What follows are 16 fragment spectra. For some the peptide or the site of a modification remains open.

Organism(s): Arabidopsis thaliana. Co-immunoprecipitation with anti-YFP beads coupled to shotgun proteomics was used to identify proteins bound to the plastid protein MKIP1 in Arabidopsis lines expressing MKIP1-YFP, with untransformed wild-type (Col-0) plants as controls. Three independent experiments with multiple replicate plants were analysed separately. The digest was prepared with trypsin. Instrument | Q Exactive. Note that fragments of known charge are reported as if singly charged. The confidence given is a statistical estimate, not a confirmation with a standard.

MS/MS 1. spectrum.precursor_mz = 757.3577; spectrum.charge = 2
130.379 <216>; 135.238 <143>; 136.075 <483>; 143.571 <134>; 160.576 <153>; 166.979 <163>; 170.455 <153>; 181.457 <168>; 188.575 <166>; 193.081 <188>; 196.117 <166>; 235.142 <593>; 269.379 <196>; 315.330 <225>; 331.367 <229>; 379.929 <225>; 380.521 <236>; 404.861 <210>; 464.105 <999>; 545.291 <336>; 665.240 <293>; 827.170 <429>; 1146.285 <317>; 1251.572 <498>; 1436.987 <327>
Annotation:
ion	m/z
immonium Y	136.075
a2	235.142
y5	545.291
y11	1251.572
Peptide candidates:
1. YVSDEFVEPEATK	toss-up
Measured neutral mass: 1512.701 Da

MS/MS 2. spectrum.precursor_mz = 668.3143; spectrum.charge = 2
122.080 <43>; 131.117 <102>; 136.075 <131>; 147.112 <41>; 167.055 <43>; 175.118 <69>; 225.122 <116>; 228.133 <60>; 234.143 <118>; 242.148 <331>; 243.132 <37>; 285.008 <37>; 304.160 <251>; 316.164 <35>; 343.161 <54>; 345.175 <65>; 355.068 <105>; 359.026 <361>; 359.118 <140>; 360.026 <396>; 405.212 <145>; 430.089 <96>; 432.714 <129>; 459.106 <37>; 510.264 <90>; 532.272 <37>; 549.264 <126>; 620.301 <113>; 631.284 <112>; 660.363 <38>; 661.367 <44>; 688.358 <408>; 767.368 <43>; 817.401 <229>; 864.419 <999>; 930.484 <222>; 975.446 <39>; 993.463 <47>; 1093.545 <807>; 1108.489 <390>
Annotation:
ion	m/z
y1	147.112
b3	228.133
y2	234.143
internal-PFA	316.164
b4	343.161
y3-H2O	345.175
y7++	432.714
y4	549.264
y5	620.301
y11-NH3++	631.284
y6	767.368
y7	864.419
y8-H2O	975.446
y8	993.463
y9	1108.489
Peptide candidates:
1. GGIDEPFAWESK	near certain
Modifications: none | Calculated monoisotopic mass: 1334.6143 Da | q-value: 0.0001 | Measured neutral mass: 1334.614 Da | Order not fixed by the main ion series: G1-I3, W9-E10

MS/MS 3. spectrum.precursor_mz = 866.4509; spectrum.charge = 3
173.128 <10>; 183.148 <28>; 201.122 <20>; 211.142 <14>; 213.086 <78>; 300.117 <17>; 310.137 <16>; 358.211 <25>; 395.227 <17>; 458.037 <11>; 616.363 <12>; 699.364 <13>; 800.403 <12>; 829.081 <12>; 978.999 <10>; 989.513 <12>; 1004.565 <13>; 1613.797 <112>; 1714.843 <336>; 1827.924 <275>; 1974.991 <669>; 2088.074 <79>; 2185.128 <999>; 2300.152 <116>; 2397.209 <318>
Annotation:
ion	m/z
a2	173.128
internal-PI-CO	183.148
b2	201.122
internal-PI	211.142
internal-PD	213.086
internal-SPD	300.117
internal-PDP	310.137
internal-PIF	358.211
y13++	699.364
y18-H2O++	978.999
y15	1613.797
y16	1714.843
y17	1827.924
y18	1974.991
y19	2088.074
y20	2185.128
y21	2300.152
y22	2397.209
Peptide candidates:
1. ISPDPIFLTSEASSVGGFYAINRR	very likely
Modifications: none | Calculated monoisotopic mass: 2596.3286 Da | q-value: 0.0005 | Measured neutral mass: 2596.331 Da | Order not fixed by the main ion series: I1-S2, S10-E11, A12-R24

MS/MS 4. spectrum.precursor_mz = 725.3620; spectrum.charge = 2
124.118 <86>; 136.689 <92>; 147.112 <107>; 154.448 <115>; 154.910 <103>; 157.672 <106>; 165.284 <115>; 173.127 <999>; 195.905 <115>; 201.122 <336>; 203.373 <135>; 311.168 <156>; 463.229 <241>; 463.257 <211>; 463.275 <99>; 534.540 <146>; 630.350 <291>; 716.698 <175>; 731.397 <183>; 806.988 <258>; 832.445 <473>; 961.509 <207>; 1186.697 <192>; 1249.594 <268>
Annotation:
ion	m/z
y1	147.112
a2	173.127
b2	201.122
y6	630.350
y7	731.397
y8	832.445
y12	1249.594
Peptide candidates:
1. SISSDQTTANANIK	very likely
Modifications: none | Calculated monoisotopic mass: 1448.7107 Da | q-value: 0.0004 | Measured neutral mass: 1448.709 Da | Order not fixed by the main ion series: S1-I2, S3-Q6, A9-I13

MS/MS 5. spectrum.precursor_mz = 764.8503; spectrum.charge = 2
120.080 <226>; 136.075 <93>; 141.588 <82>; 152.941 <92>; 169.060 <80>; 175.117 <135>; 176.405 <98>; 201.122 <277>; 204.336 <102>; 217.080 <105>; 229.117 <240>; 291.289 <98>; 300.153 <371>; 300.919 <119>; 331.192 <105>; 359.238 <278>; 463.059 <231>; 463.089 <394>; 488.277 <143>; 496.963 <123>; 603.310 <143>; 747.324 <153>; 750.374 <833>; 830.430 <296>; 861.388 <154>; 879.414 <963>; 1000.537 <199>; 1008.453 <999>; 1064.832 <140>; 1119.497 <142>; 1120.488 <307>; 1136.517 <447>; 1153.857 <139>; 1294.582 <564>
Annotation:
ion	m/z
immonium F	120.080
y1	175.117
y3	359.238
y4	488.277
y5	603.310
y6	750.374
y7	879.414
y8	1008.453
y9-NH3	1119.497
y9	1136.517
y11	1294.582
Peptide candidates:
1. FSGTQEEFDEALR	near certain
Modifications: none | Calculated monoisotopic mass: 1527.6842 Da | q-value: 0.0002 | Measured neutral mass: 1527.686 Da | Order not fixed by the main ion series: F1-S2, G3-T4, A11-L12

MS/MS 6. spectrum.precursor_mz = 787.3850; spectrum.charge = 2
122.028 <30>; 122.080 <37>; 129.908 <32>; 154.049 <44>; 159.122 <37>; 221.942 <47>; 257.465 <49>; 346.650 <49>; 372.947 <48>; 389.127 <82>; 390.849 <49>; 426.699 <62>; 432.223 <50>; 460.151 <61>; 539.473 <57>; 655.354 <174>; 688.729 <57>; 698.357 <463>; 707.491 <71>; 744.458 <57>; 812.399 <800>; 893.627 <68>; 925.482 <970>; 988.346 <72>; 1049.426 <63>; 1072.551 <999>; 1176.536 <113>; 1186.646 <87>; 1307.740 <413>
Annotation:
ion	m/z
b4	389.127
internal-FLNG	432.223
y6	698.357
y7	812.399
y8	925.482
y9	1072.551
Peptide candidates:
1. SEGDLFLNGAFFTR	very likely
Modifications: none | Calculated monoisotopic mass: 1572.7573 Da | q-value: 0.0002 | Measured neutral mass: 1572.755 Da | Order not fixed by the main ion series: S1-D4, G9-R14

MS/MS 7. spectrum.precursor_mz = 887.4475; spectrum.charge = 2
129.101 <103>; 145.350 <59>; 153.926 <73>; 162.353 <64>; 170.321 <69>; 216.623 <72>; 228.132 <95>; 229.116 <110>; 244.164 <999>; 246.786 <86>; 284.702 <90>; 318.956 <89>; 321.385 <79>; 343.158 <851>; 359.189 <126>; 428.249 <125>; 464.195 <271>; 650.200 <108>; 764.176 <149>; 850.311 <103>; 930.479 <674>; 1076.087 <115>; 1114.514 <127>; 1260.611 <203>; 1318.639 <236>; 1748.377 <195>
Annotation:
ion	m/z
y1-H2O	129.101
internal-NL	228.132
b2	229.116
y2	244.164
b3	343.158
y3	359.189
internal-QTVV	428.249
y9	930.479
y13	1318.639
Peptide candidates:
1. LDNLSDSVSGQTVVDPK	very likely
Modifications: none | Calculated monoisotopic mass: 1772.8792 Da | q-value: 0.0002 | Measured neutral mass: 1772.880 Da | Order not fixed by the main ion series: L1-D2, S5-V8, S9-V14, P16-K17

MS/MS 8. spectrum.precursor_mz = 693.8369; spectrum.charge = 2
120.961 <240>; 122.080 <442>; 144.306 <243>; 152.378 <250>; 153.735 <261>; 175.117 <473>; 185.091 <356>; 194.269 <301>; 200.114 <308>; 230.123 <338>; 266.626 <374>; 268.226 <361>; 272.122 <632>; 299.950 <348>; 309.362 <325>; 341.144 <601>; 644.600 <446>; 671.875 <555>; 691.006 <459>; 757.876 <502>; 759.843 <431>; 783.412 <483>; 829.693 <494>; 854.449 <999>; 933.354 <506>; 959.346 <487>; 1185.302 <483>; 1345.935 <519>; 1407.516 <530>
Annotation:
ion	m/z
y1	175.117
b2	185.091
b3	272.122
b4-H2O	341.144
y7	783.412
y8	854.449
Peptide candidates:
1. (ac)-AASSSSAASFFGVR	very likely
Modifications: acetylation on the N-terminus | Calculated monoisotopic mass: 1385.6575 Da | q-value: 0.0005 | Measured neutral mass: 1385.659 Da | Order not fixed by the main ion series: A1-A2, A8-V13

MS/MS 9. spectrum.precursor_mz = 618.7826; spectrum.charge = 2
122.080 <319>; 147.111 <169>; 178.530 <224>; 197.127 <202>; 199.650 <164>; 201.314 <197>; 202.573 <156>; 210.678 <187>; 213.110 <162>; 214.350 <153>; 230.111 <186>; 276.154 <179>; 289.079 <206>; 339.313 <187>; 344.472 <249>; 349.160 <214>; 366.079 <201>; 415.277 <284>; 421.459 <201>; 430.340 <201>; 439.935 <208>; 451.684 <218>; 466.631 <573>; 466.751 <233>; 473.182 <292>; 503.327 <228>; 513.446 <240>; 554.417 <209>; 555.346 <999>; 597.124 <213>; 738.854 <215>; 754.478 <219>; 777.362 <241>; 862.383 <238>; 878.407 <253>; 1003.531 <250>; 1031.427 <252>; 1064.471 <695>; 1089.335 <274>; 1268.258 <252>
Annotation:
ion	m/z
y1	147.111
b3	230.111
y7	777.362
y8	878.407
y10	1064.471
Peptide candidates:
1. TAGETSEEDGLK	very likely
Modifications: none | Calculated monoisotopic mass: 1235.5517 Da | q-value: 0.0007 | Measured neutral mass: 1235.551 Da | Order not fixed by the main ion series: T1-A2, S6-L11

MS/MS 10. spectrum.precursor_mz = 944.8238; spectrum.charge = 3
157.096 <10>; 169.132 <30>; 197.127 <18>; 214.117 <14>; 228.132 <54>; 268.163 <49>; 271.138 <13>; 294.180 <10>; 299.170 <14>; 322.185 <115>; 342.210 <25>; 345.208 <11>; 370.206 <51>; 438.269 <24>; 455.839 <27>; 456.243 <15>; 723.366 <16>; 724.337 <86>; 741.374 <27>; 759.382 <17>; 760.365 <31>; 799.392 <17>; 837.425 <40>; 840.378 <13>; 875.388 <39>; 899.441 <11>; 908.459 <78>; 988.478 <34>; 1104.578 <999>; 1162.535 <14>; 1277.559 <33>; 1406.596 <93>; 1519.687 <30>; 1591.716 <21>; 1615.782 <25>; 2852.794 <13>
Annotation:
ion	m/z
internal-GV	157.096
internal-PV-CO	169.132
internal-PV	197.127
internal-VQ	228.132
internal-GIP	268.163
internal-AVQ	299.170
y2	322.185
internal-PVALG	438.269
b5-H2O	456.243
y6	724.337
b8-H2O	741.374
b8	759.382
y7	837.425
y8	908.459
b10	988.478
y10	1104.578
b17	1615.782
Peptide candidates:
1. TTGLTDAVQTGTGQLNGIPVALGVMDFR	very likely
Modifications: none | Calculated monoisotopic mass: 2831.4487 Da | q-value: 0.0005 | From protein: Acetyl-coenzyme A carboxylase carboxyl transferase subunit beta, chloroplastic (accD, P56765) | Protein positions: 303-330 | Measured neutral mass: 2831.450 Da | Order not fixed by the main ion series: T1-V8, Q9-T10, G11-G17, P19-V20, G23-D26, F27-R28

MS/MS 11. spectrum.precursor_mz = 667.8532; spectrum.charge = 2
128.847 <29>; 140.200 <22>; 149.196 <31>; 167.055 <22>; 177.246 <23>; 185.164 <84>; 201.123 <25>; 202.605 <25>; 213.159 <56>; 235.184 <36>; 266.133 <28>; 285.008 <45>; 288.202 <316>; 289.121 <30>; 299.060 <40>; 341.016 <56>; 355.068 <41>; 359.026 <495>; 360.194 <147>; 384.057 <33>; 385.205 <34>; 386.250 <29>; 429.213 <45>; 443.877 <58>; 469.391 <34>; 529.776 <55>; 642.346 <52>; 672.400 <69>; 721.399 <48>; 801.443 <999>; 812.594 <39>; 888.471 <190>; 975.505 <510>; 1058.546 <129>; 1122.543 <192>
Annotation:
ion	m/z
a2	185.164
internal-LS	201.123
b2	213.159
y2	288.202
b3	360.194
internal-SSPL	385.205
b4-H2O	429.213
y7	801.443
y8	888.471
y9	975.505
y10-CH4SO	1058.546
y10	1122.543
Peptide candidates:
1. VIM(ox)SSPLSTDLR	very likely
Modifications: oxidation on M3 | Calculated monoisotopic mass: 1333.6912 Da | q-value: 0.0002 | From protein: Large ribosomal subunit protein uL24z (RPL26A, P51414) | Protein positions: 28-39 | Measured neutral mass: 1333.692 Da | Order not fixed by the main ion series: V1-I2, P6-D10, L11-R12

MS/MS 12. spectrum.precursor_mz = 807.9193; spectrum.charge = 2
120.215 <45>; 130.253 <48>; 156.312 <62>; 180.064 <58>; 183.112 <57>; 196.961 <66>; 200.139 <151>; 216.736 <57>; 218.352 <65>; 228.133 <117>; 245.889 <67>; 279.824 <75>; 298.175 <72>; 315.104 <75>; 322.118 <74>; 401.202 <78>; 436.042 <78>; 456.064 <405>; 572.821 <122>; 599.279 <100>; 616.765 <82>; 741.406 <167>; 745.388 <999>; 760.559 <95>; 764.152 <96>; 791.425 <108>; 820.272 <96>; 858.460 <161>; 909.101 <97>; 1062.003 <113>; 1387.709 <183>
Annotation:
ion	m/z
a2	200.139
b2	228.133
internal-LPS	298.175
internal-LASE	401.202
internal-PSLWD	599.279
y6	745.388
y7	858.460
y12	1387.709
Peptide candidates:
1. NLASEELLPSLWDK	toss-up
Measured neutral mass: 1613.824 Da

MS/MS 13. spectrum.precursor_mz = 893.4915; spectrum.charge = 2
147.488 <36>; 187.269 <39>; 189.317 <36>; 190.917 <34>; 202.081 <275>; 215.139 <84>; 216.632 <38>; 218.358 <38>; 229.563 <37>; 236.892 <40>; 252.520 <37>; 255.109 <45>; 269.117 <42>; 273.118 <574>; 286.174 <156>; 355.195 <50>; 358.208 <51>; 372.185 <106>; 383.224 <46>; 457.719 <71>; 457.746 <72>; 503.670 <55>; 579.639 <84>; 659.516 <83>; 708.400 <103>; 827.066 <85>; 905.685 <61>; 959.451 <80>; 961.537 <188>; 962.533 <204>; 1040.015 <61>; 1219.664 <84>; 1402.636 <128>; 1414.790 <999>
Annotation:
ion	m/z
b2	202.081
b3-H2O	255.109
b3	273.118
internal-SAVP	355.195
b4	372.185
y8	961.537
y8 iso1	962.533
y13	1414.790
Peptide candidates:
1. NSAVPVGTVPIYQALEK	very likely
Modifications: none | Calculated monoisotopic mass: 1784.9672 Da | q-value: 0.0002 | Measured neutral mass: 1784.968 Da | Order not fixed by the main ion series: N1-S2, P5-V9, P10-K17

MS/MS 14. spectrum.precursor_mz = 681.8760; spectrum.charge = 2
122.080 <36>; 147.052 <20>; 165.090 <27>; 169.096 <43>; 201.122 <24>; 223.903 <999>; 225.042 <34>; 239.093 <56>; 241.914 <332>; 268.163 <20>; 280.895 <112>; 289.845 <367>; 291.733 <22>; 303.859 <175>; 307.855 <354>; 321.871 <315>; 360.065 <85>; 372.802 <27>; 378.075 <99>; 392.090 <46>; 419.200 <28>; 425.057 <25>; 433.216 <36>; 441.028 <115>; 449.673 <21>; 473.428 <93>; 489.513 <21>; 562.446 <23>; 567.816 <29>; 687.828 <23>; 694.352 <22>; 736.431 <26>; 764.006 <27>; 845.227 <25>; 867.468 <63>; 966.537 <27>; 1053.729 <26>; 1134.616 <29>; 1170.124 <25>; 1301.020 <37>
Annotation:
ion	m/z
a2	201.122
y10++	567.816
y6	736.431
y7	867.468
y8	966.537
y10	1134.616
Peptide candidates:
1. DLPAVMTFLISR	very likely
Modifications: none | Calculated monoisotopic mass: 1361.7377 Da | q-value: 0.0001 | Measured neutral mass: 1361.737 Da | Order not fixed by the main ion series: D1-L2, P3-A4, T7-R12

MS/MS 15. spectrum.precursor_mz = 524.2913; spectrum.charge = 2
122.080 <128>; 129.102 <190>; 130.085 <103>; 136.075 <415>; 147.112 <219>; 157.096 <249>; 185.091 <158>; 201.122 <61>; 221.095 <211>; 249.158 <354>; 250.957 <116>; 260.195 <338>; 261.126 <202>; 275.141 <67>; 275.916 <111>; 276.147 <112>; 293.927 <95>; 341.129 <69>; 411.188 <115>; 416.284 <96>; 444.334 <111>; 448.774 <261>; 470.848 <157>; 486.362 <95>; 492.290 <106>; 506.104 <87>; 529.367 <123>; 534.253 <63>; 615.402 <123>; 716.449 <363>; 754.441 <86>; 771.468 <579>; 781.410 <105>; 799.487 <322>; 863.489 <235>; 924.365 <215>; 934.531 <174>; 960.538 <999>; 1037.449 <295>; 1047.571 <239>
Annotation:
ion	m/z
y1-H2O	129.102
y1-NH3	130.085
y1	147.112
a2	157.096
b2	185.091
y2	260.195
y4	486.362
parent-CH4SO++	492.290
y5	615.402
y6	716.449
y7-CH4SO	799.487
y7	863.489
y8	960.538
parent	1047.571
Peptide candidates:
1. SPM(ox)TELLLK	near certain
Modifications: oxidation on M3 | Calculated monoisotopic mass: 1046.5682 Da | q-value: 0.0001 | Measured neutral mass: 1046.568 Da | Order not fixed by the main ion series: none

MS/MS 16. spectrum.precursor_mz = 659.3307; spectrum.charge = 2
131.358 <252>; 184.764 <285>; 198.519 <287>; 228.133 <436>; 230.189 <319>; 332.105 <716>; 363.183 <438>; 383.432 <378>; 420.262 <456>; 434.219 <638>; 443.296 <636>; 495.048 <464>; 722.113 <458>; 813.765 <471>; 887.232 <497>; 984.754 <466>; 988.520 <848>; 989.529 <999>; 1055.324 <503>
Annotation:
ion	m/z
y3	363.183
y4	434.219
y9	988.520
y9 iso1	989.529
Peptide candidates:
1. (ac)-ASEDLNIVAESK	very likely
Modifications: acetylation on the N-terminus | Calculated monoisotopic mass: 1316.6460 Da | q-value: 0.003 | Measured neutral mass: 1316.647 Da | Order not fixed by the main ion series: A1-E3, D4-V8, E10-K12